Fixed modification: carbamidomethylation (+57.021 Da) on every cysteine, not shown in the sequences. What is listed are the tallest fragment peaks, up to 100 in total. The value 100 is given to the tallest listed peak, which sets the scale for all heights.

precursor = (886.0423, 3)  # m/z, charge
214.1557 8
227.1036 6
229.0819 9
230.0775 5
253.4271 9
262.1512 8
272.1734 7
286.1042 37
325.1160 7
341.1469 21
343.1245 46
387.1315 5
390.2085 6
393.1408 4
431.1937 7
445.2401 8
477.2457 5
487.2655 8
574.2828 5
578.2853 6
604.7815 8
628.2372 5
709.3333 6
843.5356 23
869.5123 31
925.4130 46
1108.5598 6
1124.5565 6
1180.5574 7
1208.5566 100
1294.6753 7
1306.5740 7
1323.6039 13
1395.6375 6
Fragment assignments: 262.1512 = y2 +SR, 390.2085 = y4 +GA, 477.2457 = y5 +S, 578.2853 = y6 +T, 709.3333 = y7 +M, 925.4130 = y9 +TD, 1208.5566 = y12 +PSV, 604.7815 = y12²⁺, 1323.6039 = y13 +D, 229.0819 = b2 +[+42.0106]-AD, 286.1042 = b3 +G, 343.1245 = b4 +G, 1306.5740 = y13-NH3, 325.1160 = b4-H2O, 227.1036 = PE internal, 230.0775 = DGG internal, 341.1469 = PEN internal, 393.1408 = DGGY internal, 431.1937 = PFAD internal
Candidates, best first:
- [+42.0106]-ADGGYGDPENPFADPSVTDMTSGASR (0.90)
Mods: acetylation on the N-terminus | Elemental formula: C110H162N30O45S | Monoisotopic mass: 2655.1031 Da | Precursor error: +0.7 ppm | Source protein: Secretory carrier-associated membrane protein (NEMVEDRAFT_v1g218524, A7SWE3) | Protein positions: 2-27 | Observed mass: 2655.105 Da

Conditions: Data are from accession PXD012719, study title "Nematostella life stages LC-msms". Sample origin: Nematostella vectensis. Protein digestion was performed with trypsin. The instrument used was Q Exactive. Where isotope peaks gave a fragment's charge, it was converted to its singly charged m/z.